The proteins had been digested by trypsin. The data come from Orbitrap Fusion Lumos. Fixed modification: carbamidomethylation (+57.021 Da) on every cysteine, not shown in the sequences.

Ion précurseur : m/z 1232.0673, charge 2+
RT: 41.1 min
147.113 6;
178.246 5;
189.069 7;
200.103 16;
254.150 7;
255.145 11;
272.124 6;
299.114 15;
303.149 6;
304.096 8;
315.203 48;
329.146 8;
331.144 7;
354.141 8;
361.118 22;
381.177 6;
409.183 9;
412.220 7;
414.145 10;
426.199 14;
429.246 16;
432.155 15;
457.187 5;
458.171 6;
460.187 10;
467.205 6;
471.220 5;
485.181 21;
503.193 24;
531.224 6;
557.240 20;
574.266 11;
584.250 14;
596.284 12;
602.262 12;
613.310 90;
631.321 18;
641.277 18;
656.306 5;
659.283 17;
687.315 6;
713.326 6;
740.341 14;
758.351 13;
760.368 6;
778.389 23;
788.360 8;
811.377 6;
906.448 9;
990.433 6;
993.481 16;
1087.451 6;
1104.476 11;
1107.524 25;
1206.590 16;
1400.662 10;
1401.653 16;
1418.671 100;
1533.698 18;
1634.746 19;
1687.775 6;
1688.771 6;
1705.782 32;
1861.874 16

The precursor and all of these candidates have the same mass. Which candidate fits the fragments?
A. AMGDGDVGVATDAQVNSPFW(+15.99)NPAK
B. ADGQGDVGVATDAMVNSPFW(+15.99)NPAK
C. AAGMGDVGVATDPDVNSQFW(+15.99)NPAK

It is C, AAGMGDVGVATDPDVNSQFW(+15.99)NPAK. Matched fragment ions of the b and y series: 6 for A, 5 for B and 20 for C.

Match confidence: 90%
Fragment annotation: {"147.113": "y1 +K", "315.203": "y3 +PA", "429.246": "y4 +N", "631.321": "y5 +W(+15.99)", "778.389": "y6 +F", "906.448": "y7 +Q", "993.481": "y8 +S", "1107.524": "y9 +N", "1206.590": "y10 +V", "1418.671": "y12 +PD", "1533.698": "y13 +D", "1634.746": "y14 +T", "1705.782": "y15 +A", "1861.874": "y17 +GV", "200.103": "b3 +AAG", "331.144": "b4 +M", "503.193": "b6 +GD", "602.262": "b7 +V", "659.283": "b8 +G", "758.351": "b9 +V", "412.220": "y4-17", "1400.662": "y12-18", "1401.653": "y12-17", "1687.775": "y15-18", "1688.771": "y15-17", "485.181": "b6-18", "584.250": "b7-18", "641.277": "b8-18", "740.341": "b9-18", "811.377": "b10-18", "303.149": "a4", "574.266": "a7", "189.069": "int GM", "272.124": "int GDV", "304.096": "int MGD", "329.146": "int DVN", "361.118": "int GMGD", "426.199": "int PDVN"}